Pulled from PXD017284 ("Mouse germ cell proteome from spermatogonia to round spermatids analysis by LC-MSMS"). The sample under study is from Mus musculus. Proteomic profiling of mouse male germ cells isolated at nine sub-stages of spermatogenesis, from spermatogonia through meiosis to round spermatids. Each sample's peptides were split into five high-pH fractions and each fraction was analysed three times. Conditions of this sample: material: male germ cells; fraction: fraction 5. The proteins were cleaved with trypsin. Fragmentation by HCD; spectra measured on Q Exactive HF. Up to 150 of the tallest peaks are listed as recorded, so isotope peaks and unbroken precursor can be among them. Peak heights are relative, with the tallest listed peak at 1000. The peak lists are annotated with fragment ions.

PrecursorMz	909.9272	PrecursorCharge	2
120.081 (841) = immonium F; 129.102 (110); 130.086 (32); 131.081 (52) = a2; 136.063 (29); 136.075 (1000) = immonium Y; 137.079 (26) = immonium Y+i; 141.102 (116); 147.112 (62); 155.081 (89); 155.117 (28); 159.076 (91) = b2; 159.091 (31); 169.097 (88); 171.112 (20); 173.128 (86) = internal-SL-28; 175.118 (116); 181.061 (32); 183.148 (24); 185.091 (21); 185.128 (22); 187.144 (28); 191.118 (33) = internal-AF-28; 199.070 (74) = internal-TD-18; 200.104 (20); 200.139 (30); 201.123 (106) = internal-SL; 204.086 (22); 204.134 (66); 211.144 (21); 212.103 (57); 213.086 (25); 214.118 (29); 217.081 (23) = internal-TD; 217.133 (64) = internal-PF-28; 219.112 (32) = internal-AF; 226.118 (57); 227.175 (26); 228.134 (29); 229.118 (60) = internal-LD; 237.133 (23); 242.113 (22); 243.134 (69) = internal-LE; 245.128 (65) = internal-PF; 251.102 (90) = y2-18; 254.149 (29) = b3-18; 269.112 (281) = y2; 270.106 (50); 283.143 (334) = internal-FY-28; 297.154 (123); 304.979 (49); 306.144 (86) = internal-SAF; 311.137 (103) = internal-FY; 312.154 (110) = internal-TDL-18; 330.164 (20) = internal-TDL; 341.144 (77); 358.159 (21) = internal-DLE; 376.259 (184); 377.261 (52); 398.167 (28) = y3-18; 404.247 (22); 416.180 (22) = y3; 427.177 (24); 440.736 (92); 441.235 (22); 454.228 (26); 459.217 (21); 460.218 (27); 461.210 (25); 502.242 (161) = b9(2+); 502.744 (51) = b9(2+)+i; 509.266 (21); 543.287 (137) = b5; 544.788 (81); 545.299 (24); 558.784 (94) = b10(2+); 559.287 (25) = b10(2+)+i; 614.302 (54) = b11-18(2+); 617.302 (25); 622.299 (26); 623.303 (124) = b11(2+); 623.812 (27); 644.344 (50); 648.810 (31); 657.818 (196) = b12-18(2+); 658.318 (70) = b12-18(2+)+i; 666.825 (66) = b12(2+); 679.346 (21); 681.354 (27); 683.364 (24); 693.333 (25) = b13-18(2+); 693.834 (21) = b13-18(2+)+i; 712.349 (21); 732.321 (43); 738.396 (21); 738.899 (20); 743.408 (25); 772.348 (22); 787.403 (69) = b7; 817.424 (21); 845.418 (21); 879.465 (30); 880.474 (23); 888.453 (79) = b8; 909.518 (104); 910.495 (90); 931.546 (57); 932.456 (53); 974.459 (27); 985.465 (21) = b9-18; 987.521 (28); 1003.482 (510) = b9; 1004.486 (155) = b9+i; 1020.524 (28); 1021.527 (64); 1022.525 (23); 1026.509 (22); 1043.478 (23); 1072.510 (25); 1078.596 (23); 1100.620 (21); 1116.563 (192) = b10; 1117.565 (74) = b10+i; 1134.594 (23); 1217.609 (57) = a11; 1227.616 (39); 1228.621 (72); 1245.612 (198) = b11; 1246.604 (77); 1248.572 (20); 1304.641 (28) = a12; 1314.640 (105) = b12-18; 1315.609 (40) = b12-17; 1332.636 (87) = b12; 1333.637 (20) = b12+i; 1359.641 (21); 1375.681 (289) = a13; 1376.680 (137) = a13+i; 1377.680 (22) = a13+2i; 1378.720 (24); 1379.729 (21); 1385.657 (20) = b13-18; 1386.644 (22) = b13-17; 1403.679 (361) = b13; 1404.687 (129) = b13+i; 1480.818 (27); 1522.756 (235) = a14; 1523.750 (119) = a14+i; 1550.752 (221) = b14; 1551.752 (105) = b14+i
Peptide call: ASLDRPFTDLESAFYS
How sure: 0.99
Calculated monoisotopic mass: 1817.8472 Da; Cleavages seen: 10 of 15; Protein match: Dolichyl-diphosphooligosaccharide--protein glycosyltransferase subunit 2 (Rpn2, Q9DBG6); Residues: 39-54; Taxon: Mus musculus; Measured neutral mass: 1817.840 Da